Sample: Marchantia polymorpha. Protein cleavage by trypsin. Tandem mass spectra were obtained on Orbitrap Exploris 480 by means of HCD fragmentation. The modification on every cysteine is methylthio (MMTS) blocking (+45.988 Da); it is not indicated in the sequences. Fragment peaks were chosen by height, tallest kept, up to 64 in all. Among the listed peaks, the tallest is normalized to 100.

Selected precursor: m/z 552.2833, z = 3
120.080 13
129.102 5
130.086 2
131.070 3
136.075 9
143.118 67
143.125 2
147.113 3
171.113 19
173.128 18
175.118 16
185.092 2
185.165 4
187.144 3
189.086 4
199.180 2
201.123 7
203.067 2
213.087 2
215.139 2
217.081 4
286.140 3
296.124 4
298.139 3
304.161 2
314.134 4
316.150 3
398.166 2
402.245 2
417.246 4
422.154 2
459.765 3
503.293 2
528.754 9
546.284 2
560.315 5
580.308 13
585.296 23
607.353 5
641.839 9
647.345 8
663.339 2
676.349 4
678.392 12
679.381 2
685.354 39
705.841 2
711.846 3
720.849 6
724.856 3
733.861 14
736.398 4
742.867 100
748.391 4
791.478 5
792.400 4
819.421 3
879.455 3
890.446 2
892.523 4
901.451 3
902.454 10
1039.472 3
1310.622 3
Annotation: no assignments
Top candidate: not identified
Neutral mass: 1653.828 Da